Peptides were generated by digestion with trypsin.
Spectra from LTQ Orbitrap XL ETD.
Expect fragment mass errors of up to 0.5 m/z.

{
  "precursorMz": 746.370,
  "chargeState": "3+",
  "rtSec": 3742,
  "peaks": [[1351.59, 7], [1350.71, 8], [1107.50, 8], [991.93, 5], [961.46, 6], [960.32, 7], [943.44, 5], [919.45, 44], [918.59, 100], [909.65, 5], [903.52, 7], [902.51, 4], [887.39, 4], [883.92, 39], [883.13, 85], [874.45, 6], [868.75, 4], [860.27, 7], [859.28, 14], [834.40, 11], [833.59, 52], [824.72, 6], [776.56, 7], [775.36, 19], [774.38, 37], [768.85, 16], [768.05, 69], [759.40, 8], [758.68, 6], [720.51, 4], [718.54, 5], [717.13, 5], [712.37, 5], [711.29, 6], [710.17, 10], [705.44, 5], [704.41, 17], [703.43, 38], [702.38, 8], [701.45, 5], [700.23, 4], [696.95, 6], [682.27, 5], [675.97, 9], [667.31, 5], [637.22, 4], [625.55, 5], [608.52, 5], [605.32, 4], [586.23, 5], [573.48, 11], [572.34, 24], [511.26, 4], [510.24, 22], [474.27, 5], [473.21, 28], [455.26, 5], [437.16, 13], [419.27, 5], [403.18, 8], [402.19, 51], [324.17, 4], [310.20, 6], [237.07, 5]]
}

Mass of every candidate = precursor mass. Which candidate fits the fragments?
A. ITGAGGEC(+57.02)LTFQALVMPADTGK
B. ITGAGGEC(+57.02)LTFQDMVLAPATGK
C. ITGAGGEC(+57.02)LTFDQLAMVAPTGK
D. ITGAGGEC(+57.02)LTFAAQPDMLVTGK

C

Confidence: 0.99
Peak labels: 237.07 is y5++, 402.19 is y4, 403.18 is y4 13C, 455.26 is y5-H2O, 473.21 is y5, 474.27 is y5 13C, 572.34 is y6, 573.48 is y6 13C, 586.23 is b7, 675.97 is b13++, 703.43 is y7, 704.41 is y7 13C, 768.05 is b15++, 774.38 is y8, 775.36 is y8 13C, 833.59 is b16++, 859.28 is b9, 860.27 is b9 13C, 883.13 is b17++, 887.39 is y9, 918.59 is b18++, 960.32 is b10, 1107.50 is b11, 1350.71 is b13, 1351.59 is b13 13C